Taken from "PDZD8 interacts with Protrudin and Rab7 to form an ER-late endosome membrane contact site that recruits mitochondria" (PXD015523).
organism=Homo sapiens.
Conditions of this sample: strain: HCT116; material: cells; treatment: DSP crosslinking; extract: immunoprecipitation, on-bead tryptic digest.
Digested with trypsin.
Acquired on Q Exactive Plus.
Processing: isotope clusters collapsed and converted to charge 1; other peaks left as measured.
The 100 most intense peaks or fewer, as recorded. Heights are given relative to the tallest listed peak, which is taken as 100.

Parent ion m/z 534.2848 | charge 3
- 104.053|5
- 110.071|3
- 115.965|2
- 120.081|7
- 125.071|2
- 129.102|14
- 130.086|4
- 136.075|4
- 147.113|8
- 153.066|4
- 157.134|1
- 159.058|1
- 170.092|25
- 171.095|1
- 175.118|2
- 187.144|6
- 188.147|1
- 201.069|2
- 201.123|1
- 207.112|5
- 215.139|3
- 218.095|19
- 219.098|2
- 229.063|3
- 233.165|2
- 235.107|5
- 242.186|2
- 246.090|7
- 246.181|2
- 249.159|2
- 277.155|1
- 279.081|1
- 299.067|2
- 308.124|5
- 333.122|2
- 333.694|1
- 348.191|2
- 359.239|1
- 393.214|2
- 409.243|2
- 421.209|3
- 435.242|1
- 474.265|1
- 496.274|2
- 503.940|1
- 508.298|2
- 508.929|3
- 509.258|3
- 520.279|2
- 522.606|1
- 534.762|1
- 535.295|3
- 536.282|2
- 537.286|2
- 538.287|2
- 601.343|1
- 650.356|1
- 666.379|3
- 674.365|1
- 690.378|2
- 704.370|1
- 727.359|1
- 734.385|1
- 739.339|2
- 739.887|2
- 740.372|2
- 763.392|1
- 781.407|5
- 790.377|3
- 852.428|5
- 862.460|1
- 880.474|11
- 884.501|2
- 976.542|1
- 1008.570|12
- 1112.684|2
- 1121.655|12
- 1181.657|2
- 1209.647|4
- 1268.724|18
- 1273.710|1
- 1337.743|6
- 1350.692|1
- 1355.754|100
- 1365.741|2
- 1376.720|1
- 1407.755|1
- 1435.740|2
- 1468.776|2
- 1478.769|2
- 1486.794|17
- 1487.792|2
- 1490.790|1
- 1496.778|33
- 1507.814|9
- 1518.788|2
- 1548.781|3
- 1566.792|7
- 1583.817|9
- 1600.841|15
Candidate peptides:
1. NMSFLKVDKEYVK (confidence 99%)
Monoisotopic mass: 1599.8331 Da
Mass error: -0.3 ppm
Cleavages seen: 12 of 12
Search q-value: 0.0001
Species: Homo sapiens
Precursor neutral mass: 1599.833 Da
Assigned peaks:
147.113	y1
246.181	y2
409.243	y3
538.287	y4
666.379	y5
333.694	y5 2+
781.407	y6
880.474	y7
1008.570	y8
1121.655	y9
1268.724	y10
1355.754	y11
1486.794	y12
246.090	b2
333.122	b3
129.102	y1-H2O
130.086	y1-NH3
520.279	y4-H2O
763.392	y6-H2O
862.460	y7-H2O
496.274	y8-NH3 2+
1337.743	y11-H2O
1468.776	y12-H2O
229.063	b2-NH3
218.095	a2
1600.841	parent
207.112	internal-SF-CO
235.107	internal-SF
242.186	internal-LK
348.191	internal-SFL
421.209	internal-KEY
104.053	imm. M
120.081	imm. F
136.075	imm. Y
219.098	a2 isotope
1487.792	y12 isotope